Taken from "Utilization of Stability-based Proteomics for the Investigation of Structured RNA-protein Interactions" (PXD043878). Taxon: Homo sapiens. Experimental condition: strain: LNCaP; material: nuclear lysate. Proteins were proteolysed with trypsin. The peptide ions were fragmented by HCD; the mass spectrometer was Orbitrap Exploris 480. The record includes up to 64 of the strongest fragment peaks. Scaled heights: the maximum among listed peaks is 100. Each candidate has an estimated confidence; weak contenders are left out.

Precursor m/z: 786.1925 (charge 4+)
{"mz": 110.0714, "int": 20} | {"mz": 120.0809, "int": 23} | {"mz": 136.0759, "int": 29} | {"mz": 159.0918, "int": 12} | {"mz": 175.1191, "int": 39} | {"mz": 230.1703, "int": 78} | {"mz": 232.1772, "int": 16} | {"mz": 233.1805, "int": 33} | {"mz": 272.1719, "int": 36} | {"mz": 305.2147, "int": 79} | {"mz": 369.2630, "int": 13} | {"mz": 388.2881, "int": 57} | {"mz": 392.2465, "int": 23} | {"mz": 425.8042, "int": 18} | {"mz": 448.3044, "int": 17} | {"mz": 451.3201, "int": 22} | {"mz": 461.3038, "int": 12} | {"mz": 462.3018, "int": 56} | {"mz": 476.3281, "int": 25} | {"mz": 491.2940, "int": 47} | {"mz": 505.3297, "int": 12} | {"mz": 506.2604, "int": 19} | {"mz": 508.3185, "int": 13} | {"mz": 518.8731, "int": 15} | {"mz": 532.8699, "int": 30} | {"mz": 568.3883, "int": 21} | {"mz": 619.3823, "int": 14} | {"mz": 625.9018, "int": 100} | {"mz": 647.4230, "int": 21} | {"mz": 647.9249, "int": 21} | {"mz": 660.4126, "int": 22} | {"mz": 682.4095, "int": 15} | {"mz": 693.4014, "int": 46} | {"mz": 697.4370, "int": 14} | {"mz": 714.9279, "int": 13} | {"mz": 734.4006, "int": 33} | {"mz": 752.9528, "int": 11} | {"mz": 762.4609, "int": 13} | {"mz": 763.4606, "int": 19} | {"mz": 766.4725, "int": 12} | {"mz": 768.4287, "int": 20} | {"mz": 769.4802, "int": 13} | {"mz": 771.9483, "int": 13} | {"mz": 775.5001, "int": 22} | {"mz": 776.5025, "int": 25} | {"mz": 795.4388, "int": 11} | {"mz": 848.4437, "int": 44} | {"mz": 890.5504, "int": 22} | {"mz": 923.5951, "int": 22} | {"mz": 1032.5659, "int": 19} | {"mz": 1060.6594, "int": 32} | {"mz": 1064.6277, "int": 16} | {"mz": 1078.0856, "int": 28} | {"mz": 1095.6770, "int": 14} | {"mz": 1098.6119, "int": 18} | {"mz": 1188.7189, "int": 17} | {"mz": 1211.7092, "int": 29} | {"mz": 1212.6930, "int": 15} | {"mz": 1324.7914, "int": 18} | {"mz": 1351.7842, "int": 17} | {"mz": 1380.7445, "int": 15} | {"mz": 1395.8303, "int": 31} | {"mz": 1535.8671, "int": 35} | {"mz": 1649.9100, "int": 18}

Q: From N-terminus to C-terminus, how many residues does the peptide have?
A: 18 amino acid residues.

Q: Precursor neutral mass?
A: 3140.741 Da, obtained as 4 × (m/z − 1.00728).

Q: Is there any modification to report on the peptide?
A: Yes. On the peptide: a TMTpro tag on the N-terminus, a TMTpro tag on K2, oxidation on M5 and a TMTpro tag on K16.

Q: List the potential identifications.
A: (+304.21)-WK(+304.21)PPM(+15.99)IDNPSYQGIWK(+304.21)PR
Certainty: confident

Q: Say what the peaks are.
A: y1 at 175.1191 | y2 at 272.1719 | y4 at 890.5504 | y6 at 1060.6594 | y7 at 1188.7189 | y8 at 1351.7842 | y10 at 1535.8671 | y11 at 1649.9100 | b1 at 491.2940 | b2 at 923.5951 | b2²⁺ at 462.3018 | b8-NH3²⁺ at 795.4388 | immonium Y at 136.0759 | immonium W at 159.0918 | whole tag at 305.2147

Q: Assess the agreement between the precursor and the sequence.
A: The computed m/z is 786.1927; the error is therefore -0.2 ppm.

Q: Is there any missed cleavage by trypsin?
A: None present.

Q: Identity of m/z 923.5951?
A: You are looking at b2 at m/z 923.5951, which corresponds to the first 2 residues (WK), charge 1+.